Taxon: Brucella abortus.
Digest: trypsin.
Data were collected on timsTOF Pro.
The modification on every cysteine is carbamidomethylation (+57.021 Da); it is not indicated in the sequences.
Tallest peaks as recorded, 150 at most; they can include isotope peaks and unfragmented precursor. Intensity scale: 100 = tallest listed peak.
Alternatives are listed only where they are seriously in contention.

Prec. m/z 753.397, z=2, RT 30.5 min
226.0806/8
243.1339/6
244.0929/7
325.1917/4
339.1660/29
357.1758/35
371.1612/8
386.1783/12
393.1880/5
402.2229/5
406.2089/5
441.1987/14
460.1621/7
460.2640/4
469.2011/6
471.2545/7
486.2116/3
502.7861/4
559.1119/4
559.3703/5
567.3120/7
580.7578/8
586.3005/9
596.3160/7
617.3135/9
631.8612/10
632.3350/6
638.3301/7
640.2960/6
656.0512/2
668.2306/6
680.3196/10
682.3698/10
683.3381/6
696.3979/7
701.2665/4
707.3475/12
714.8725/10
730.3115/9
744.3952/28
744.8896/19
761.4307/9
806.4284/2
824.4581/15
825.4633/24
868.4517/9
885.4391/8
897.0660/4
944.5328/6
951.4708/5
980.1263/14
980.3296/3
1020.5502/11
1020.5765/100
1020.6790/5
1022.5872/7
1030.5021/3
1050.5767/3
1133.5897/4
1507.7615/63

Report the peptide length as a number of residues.
It contains 12 residues.

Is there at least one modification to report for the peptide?
No reportable modification.

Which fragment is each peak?
460.26 y3, 696.40 y5, 824.46 y6, 1020.58 y8, 631.86 y10++, 244.09 b2, 357.18 b3, 486.21 b4, 226.08 b2-H2O, 339.17 b3-H2O, 469.20 b4-NH3, 744.40 precursor-H2O++

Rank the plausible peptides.
  ENLEPVQHVWVR (confidence 0.99)

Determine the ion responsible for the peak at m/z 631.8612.
Peak m/z 631.8612 -> y10++: the last 10 residues (LEPVQHVWVR), charge 2+.

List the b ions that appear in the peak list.
b2, b3 and b4.

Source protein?
Acyl-CoA thioesterase 2 (tesB, Q57AZ8), residues 183 to 194.